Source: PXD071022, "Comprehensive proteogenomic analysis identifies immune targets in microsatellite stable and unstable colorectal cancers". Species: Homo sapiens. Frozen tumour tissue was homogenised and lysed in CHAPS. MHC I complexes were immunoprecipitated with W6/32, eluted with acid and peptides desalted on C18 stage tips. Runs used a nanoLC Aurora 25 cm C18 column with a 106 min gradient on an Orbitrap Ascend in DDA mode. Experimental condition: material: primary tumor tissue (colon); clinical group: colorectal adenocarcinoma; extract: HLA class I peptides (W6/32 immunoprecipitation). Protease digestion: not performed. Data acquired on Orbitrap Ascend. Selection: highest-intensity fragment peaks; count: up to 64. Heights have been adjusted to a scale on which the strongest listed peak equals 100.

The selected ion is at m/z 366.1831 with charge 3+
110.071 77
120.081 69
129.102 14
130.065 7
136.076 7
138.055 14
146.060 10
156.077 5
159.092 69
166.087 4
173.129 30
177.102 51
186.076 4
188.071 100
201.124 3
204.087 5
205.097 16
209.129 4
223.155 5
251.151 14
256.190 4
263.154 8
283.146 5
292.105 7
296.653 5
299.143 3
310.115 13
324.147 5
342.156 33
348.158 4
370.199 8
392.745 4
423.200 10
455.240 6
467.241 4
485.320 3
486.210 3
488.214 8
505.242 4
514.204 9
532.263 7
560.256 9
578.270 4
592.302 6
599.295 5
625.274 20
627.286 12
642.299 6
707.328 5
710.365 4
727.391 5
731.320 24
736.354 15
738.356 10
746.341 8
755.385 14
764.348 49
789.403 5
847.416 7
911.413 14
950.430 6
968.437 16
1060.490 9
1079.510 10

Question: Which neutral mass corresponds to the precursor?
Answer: 1095.527 Da. Working: subtract the proton mass 1.00728 from the m/z, then multiply by 3.

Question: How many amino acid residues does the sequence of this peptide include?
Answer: Length: 9 residues.

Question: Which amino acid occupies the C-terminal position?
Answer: Tryptophan, i.e. W.

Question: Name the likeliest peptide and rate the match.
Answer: KGFGDHIHW, probability 99%

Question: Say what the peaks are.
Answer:
| m/z | ion |
|---|---|
| 110.071 | H immonium |
| 120.081 | F immonium |
| 159.092 | W immonium |
| 764.348 | y6 |
| 342.156 | y2 |
| 625.274 | b6-NH3 |
| 205.097 | y1 |
| 968.437 | y8 |
| 251.151 | HI internal |
| 755.385 | b7 |
| 911.413 | y7 |
| 310.115 | GDH internal |
| 738.356 | b7-NH3 |
| 423.200 | GDHI internal |
| 488.214 | b5-NH3 |
| 746.341 | y6-H2O |
| 950.430 | y8-H2O |
| 592.302 | y4 |
| 455.240 | y3 |
| 642.299 | b6 |
| 223.155 | HI-CO internal |
| 727.391 | a7 |
| 296.653 | y4++ |
| 707.328 | y5 |
| 324.147 | y2-H2O |
| 505.242 | b5 |

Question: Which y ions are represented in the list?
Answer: y1, y2, y3, y4, y5, y6, y7 and y8.

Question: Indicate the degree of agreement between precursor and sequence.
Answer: With a calculated m/z of 366.1823, the error comes to +2.2 ppm.

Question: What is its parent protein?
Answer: Thioredoxin domain-containing protein 12 (TXNDC12, O95881), residues 32 to 40.

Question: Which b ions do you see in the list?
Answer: b5, b6 and b7.